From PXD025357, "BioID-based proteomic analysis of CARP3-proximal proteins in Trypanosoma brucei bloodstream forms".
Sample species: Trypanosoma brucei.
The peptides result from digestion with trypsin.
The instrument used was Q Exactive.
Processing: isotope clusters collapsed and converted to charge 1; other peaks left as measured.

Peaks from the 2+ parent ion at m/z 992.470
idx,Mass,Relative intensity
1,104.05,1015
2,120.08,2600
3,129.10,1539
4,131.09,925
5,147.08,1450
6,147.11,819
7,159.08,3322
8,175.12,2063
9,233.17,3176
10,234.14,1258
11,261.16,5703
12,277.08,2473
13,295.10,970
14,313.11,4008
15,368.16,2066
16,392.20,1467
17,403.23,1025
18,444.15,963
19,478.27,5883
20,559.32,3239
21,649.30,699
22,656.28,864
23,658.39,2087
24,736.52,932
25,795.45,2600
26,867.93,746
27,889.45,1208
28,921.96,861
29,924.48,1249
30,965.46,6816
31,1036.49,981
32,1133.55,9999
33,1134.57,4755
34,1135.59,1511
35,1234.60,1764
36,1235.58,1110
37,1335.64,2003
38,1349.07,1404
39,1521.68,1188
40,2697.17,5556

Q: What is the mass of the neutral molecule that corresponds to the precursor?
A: 1982.925 Da, the result of (m/z minus 1.00728) times 2.

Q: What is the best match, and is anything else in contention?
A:
1) FLMAGETTPAPSSSEPFSK	almost certain

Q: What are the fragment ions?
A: {"104.05": "imm(M)", "120.08": "imm(F)", "129.10": "y1-H2O", "147.11": "y1", "233.17": "a2", "234.14": "y2", "261.16": "b2", "392.20": "b3", "478.27": "y4", "649.30": "b6", "965.46": "y9", "1036.49": "y10", "1133.55": "y11", "1234.60": "y12", "1335.64": "y13"}

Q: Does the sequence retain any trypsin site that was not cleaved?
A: No.